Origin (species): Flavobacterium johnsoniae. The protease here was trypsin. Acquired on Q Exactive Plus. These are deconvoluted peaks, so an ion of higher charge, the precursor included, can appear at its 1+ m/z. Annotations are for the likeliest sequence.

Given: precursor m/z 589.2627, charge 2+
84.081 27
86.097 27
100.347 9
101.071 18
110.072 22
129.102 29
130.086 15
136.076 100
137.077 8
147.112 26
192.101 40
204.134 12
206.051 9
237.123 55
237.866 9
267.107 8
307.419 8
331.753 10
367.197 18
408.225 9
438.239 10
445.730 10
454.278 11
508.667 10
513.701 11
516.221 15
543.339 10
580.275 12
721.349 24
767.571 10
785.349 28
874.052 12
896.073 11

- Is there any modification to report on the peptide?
  Yes, the peptide is modified: oxidation on M5.

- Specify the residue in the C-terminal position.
  Lysine, written K.

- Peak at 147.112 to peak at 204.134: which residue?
  Subtraction gives 57.022, which matches the residue mass of glycine (G) (57.021).

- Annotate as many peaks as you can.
  y1 +K 147.112 | y2 +G 204.134 | y3 +Y 367.197 | y4 +A 438.239 | y7 +AM(+15.99)E 785.349 | y1-H2O 129.102 | y1-NH3 130.086 | y7-CH4SO 721.349 | a2 237.123 | imm(K-NH3) 84.081 | imm(Q) 101.071 | imm(Y) 136.076

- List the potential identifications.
  - YTQAM(+15.99)EAYGK (confident)

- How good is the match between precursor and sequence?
  The calculated m/z equals 589.2633; accordingly, the error equals -1.1 ppm.